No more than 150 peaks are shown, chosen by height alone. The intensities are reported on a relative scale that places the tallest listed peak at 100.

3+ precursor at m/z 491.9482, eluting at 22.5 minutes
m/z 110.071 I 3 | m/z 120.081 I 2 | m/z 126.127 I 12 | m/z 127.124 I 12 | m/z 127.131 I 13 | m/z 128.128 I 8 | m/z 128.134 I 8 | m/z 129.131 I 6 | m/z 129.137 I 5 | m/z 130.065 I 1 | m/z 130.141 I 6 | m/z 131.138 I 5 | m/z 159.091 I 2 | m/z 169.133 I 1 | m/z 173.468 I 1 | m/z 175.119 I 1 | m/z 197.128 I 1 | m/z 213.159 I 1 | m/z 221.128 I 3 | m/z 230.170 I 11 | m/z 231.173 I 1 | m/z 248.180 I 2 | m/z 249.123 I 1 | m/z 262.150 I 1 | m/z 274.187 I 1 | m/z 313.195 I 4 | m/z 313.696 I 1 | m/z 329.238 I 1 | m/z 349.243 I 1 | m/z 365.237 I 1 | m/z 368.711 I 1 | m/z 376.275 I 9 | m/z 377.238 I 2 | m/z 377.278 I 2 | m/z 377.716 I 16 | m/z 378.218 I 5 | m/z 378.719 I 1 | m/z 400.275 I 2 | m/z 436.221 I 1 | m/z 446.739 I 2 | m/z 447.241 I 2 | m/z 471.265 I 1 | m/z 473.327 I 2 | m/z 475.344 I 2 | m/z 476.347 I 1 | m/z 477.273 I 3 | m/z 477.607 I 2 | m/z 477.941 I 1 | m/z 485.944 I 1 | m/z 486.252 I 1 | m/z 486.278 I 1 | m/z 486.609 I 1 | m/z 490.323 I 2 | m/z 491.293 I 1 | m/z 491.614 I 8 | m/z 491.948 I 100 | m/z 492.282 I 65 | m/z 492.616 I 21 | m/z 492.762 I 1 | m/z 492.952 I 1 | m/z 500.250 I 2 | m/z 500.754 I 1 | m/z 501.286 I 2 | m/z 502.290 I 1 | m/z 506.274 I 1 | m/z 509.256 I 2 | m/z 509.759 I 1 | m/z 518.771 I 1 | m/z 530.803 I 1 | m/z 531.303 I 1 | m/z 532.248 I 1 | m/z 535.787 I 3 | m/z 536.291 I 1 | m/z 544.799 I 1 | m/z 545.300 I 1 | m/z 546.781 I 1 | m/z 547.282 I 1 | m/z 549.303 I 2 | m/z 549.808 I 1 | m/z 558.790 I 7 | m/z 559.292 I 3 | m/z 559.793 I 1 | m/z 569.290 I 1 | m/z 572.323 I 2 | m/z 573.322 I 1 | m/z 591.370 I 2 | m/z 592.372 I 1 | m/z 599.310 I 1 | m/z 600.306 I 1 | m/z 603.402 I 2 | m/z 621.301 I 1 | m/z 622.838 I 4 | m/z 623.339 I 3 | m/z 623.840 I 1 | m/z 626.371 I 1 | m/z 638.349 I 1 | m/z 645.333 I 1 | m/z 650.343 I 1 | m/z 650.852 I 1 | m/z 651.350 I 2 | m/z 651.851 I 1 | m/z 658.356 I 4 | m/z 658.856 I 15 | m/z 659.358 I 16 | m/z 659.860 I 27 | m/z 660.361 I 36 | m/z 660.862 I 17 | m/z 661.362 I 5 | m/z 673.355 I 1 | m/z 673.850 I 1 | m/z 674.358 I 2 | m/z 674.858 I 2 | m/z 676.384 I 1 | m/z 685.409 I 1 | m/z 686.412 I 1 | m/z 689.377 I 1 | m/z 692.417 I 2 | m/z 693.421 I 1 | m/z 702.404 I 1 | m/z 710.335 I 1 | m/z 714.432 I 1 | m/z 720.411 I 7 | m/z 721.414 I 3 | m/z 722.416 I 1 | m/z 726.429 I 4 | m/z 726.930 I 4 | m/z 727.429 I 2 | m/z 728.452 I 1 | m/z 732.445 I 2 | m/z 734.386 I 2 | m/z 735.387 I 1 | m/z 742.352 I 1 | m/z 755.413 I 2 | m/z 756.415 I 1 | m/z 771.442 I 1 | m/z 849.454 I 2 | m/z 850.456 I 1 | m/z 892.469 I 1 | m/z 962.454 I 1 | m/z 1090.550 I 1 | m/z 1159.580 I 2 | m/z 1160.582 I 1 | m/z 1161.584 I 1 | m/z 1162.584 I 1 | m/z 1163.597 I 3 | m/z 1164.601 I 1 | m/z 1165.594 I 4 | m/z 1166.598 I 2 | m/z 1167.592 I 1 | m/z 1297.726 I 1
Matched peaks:
  376.275 y1 +K[TMT6plex]
  475.344 y2 +V
  603.402 y3 +Q
  377.716 y4²⁺ +E[Cation:Na]
  549.303 y7²⁺ +LTE
  377.238 b1 +[TMT6plex]-F
  490.323 b2 +L
  591.370 b3 +T
  720.411 b4 +E
  368.711 y4-H2O²⁺
  702.404 b4-H2O
  349.243 a1
  692.417 a4
  485.944 prec-H2O³⁺
  491.948 prec³⁺
  120.081 imm F
  230.170 whole tag
  126.127 reporter ion
  127.124 reporter ion
  127.131 reporter ion
  128.128 reporter ion
  128.134 reporter ion
  129.131 reporter ion
  129.137 reporter ion
  130.141 reporter ion
  131.138 reporter ion
  231.173 whole tag M+1
  377.278 y1 M+1
  378.218 y4²⁺ M+1
  378.719 y4²⁺ M+2
  476.347 y2 M+1
  486.278 prec-H2O³⁺ M+1
  486.609 prec-H2O³⁺ M+2
  492.282 prec³⁺ M+1
  492.616 prec³⁺ M+2
  492.952 prec³⁺ M+3
  549.808 y7²⁺ M+1
  592.372 b3 M+1
  693.421 a4 M+1
  721.414 b4 M+1
  722.416 b4 M+2
Assignment: [TMT6plex]-FLTEEQVK[TMT6plex] with a sodium ion in place of a proton (+21.982 Da); the site is not settled
Probability correct: 0.90
Other possibilities: none close
From protein: Fructose-1,6-bisphosphatase (CTHT_0042460, G0SAJ0)
Protein positions: 25-32
Protein's organism: Chaetomium thermophilum
Neutral mass: 1472.823 Da

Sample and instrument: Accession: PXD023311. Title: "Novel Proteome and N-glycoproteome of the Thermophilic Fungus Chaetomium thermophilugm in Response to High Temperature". Sampled organism(s): Thermochaetoides thermophila. Sample details: strain: CGMCC 3.17990; material: mycelium; medium: CCM medium; time: 3 days growth; temperature: 30, 50 and 55 °C mixed in one TMT set; fraction: 16. The peptides result from digestion with trypsin. The instrument in this experiment was Q Exactive Plus; ions were fragmented by HCD.